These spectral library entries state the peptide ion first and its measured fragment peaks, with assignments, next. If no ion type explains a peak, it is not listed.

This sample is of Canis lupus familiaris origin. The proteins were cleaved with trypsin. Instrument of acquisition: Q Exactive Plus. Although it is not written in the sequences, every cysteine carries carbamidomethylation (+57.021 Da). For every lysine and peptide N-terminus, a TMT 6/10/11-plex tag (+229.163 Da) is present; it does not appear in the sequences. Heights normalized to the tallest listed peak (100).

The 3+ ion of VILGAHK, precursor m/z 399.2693
#1 110.072; 100 immonium H
#2 181.109; 2 int AH-CO
#3 209.103; 2 int AH
#4 230.170; 66 cleaved tag
#5 257.171; 30 y2(2+)
#6 292.690; 2 y3(2+)
#7 301.243; 12 a1
#8 321.201; 2 y4(2+)
#9 329.238; 33 b1
#10 359.250; 2 y1-NH3
#11 376.276; 65 y1
#12 377.742; 2 y5(2+)
#13 414.326; 3 a2
#14 442.323; 30 b2
#15 513.335; 12 y2
#16 555.406; 10 b3
#17 584.370; 3 y3
#18 612.428; 24 b4
#19 641.396; 6 y4
#20 655.472; 4 a5
#21 683.464; 7 b5
#22 754.477; 2 y5
Conf.: confident

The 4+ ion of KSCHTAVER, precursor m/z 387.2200
#1 110.072; 100 immonium H
#2 112.087; 5 immonium R-NH3
#3 133.043; 3 immonium C(cam)
#4 143.118; 6 int AV-CO
#5 145.097; 9 int TA-CO
#6 158.093; 7 y1-NH3
#7 171.113; 5 int AV
#8 173.092; 6 int TA
#9 175.119; 41 y1
#10 229.118; 5 int VE
#11 230.170; 12 cleaved tag
#12 287.134; 10 y2-NH3
#13 294.218; 6 b1(2+)
#14 304.161; 11 y2
#15 324.521; 5 b4(3+)
#16 337.733; 13 b2(2+)
#17 347.685; 4 y6-H2O(2+)
#18 358.203; 3 b5(3+)
#19 382.717; 26 precursor-H2O(4+)
#20 382.967; 13 precursor-NH3(4+)
#21 403.229; 22 y3
#22 417.748; 32 b3(2+)
#23 457.241; 3 y4-NH3
#24 474.268; 30 y4
#25 486.277; 8 b4(2+)
#26 575.314; 13 y5
Conf.: confident